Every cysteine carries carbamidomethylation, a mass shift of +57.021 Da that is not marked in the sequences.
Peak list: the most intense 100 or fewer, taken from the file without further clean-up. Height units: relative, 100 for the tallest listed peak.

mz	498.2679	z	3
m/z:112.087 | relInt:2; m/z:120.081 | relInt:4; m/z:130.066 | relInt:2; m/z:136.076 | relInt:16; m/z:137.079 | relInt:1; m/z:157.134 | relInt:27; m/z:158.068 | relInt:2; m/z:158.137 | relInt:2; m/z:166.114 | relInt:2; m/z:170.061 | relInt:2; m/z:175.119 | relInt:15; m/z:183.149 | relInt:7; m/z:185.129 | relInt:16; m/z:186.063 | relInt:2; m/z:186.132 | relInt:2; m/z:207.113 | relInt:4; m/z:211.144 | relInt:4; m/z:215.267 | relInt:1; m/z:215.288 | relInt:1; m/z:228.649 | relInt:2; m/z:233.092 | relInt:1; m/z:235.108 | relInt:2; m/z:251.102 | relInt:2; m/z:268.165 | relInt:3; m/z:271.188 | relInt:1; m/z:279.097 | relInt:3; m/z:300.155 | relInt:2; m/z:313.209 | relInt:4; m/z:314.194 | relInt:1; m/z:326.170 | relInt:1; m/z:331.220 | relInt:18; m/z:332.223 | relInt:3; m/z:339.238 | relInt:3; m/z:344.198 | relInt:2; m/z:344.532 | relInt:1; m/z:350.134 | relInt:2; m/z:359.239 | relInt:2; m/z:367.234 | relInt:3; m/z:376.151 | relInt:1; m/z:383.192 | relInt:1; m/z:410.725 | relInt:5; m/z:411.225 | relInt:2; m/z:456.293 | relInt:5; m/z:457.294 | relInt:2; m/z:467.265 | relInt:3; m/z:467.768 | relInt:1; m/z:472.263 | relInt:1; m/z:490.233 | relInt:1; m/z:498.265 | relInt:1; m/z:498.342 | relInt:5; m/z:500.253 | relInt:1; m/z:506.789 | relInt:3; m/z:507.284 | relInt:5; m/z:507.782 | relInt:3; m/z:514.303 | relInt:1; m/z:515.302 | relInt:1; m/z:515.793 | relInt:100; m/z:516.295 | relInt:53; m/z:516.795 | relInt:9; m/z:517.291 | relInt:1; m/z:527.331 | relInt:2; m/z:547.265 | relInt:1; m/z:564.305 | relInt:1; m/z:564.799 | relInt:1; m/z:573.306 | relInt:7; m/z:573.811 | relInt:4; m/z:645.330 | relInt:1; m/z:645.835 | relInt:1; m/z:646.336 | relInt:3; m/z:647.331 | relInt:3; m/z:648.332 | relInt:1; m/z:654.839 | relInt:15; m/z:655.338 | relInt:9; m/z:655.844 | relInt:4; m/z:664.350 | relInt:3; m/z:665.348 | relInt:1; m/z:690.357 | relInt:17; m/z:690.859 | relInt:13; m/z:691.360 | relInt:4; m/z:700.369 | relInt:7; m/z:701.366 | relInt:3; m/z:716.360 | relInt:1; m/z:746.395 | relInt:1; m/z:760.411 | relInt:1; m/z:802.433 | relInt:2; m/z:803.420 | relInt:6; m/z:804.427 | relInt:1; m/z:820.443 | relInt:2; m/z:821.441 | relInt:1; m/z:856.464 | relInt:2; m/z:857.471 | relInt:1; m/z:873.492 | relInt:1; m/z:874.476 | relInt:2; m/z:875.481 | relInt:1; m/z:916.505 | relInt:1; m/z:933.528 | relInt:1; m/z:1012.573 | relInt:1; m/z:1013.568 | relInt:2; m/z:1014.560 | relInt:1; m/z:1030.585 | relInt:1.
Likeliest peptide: IAYDPLGVFADRR
Assignment confidence: 0.99
PTMs: none
Elemental formula: C68H105N19O19
Calculated monoisotopic mass: 1491.7834 Da
Matched intensity: 87%
Bond coverage: 9 of 12
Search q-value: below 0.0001
Source protein: OxPP cycle protein opcA (FRAAL4577, Q0RH16)
Protein positions: 130-142
Species: Frankia alni
Measured neutral mass: 1491.782 Da
Residues whose order the peaks leave open: G7-V8, F9-D11
Annotated peaks:
imm R-NH3: 112.09
imm F: 120.08
imm Y: 136.08
imm Y isotope: 137.08
a2: 157.13
a2 isotope: 158.14
y2++: 166.11
y1: 175.12
int(PL-CO): 183.15
b2: 185.13
b2 isotope: 186.13
int(AY-CO): 207.11
int(PL): 211.14
int(AY): 235.11
int(YD-CO): 251.10
int(PLG): 268.17
int(YD): 279.10
y2-H2O: 313.21
y2-NH3: 314.19
int(DPL): 326.17
y2: 331.22
y2 isotope: 332.22
int(AYD): 350.13
int(PLGV): 367.23
int(YDP): 376.15
int(DPLG): 383.19
y7++: 410.73
y7++ isotope: 411.23
y8++: 467.27
y8++ isotope: 467.77
prec+++: 498.27
y4-NH3: 500.25
y9-H2O++: 506.79
y9-NH3++: 507.28
y9-NH3++ isotope: 507.78
int(PLGVF): 514.30
y9++: 515.79
y9++ isotope: 516.30
y9++ 2nd isotope: 516.80
y10-H2O++: 564.31
y10-NH3++: 564.80
y10++: 573.31
y10++ isotope: 573.81
y5-H2O: 646.34
y5-NH3: 647.33
y5-NH3 isotope: 648.33
y11++: 654.84
y11++ isotope: 655.34
y11++ 2nd isotope: 655.84
y5: 664.35
y5 isotope: 665.35
y12++: 690.36
y12++ isotope: 690.86
y12++ 2nd isotope: 691.36
y6-NH3: 746.40
y7-H2O: 802.43
y7-NH3: 803.42
y7-NH3 isotope: 804.43
y7: 820.44
y7 isotope: 821.44
y8-NH3: 916.51
y8: 933.53
y9-H2O: 1012.57
y9: 1030.59

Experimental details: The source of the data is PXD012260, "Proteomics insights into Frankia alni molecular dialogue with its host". The material is from Frankia alni ACN14a. Experimental condition: strain: ACN14a. The proteins had been digested by trypsin. Spectrometer: Q Exactive.